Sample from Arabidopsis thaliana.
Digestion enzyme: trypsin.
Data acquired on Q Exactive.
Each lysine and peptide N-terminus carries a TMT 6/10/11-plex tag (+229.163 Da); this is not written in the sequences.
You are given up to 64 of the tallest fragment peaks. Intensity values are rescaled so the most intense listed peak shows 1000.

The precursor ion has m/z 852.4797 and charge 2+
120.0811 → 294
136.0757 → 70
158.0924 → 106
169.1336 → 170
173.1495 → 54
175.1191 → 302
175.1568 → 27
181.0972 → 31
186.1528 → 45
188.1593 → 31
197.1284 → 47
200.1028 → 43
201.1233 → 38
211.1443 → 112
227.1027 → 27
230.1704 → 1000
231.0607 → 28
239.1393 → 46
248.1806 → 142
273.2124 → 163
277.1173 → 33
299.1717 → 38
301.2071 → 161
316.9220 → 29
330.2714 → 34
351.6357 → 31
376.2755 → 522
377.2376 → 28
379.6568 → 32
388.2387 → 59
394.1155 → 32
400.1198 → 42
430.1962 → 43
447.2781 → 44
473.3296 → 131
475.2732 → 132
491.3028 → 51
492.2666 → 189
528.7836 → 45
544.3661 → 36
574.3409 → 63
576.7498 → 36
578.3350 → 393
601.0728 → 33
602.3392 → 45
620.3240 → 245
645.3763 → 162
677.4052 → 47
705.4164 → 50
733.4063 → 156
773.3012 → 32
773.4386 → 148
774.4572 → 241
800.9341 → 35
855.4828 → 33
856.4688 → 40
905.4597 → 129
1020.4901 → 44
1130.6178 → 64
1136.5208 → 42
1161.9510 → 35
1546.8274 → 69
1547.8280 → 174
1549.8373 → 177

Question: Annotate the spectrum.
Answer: 175.1191 y1, 1130.6178 y10, 301.2071 b1, 388.2387 b2, 475.2732 b3, 574.3409 b4, 645.3763 b5, 773.4386 b6, 158.0924 y1-NH3, 855.4828 b7-NH3, 273.2124 a1, 447.2781 a3, 299.1717 internal VAQ, 230.1704 intact tag

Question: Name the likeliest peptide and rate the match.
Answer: ASSVAQVVTSLQER (0.99)

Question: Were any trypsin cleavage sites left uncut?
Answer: The peptide contains none.

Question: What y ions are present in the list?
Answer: y1 and y10.